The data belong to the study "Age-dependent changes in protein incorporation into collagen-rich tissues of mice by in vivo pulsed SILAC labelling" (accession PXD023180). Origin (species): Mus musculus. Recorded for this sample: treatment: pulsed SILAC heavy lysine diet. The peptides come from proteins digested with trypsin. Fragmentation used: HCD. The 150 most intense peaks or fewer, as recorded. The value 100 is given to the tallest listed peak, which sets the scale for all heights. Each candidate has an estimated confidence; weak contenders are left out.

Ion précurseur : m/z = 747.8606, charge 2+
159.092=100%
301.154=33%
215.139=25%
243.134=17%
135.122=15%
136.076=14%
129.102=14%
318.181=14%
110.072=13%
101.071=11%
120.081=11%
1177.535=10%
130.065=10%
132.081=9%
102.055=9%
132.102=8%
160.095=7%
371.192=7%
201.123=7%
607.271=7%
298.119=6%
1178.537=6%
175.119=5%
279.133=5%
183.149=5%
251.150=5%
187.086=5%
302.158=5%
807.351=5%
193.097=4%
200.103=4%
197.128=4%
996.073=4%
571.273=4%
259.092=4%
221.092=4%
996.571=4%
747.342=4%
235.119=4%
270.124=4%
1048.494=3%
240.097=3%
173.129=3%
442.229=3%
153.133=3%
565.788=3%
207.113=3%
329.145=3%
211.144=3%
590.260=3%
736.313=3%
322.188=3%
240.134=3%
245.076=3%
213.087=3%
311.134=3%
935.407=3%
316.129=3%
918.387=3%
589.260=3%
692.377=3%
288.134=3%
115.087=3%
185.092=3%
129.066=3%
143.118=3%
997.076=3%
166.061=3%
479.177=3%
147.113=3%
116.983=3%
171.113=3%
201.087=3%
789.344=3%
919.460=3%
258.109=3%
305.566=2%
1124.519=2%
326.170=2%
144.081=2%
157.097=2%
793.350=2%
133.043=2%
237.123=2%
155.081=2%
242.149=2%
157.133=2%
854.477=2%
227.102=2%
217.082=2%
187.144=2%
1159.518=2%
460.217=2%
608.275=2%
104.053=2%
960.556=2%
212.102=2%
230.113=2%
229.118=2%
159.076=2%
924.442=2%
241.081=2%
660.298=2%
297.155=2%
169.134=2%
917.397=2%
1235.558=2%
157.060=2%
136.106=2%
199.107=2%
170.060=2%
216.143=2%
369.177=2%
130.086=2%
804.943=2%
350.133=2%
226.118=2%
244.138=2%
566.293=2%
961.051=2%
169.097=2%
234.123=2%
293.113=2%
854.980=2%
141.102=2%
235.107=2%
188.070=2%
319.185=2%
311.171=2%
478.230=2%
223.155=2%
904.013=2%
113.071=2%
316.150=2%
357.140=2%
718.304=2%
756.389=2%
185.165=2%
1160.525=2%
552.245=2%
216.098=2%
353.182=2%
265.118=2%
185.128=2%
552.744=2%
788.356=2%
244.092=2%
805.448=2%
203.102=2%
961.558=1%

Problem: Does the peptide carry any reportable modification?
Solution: No.

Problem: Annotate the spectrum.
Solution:
imm. Q	101.071
imm. E	102.055
y1	132.102
imm. Y	136.076
imm. W	159.092
imm. W+i	160.095
a2	215.139
a2+i	216.143
b2	243.134
b2+i	244.138
internal-EQA-H2O	311.134
y2	318.181
y2+i	319.185
internal-EQA	329.145
internal-GYE	350.133
b3-H2O	353.182
b3	371.192
b4	442.229
internal-EKGY	478.230
internal-GYEE	479.177
b5	571.273
b7	756.389
y7	924.442
b9	1048.494
y9	1124.519
b10-H2O	1159.518
b10-H2O+i	1160.525
b10	1177.535
b10+i	1178.537
y10-NH3	1235.558

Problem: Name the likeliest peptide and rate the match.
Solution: LEQAEKGYEEWL (high, 99%)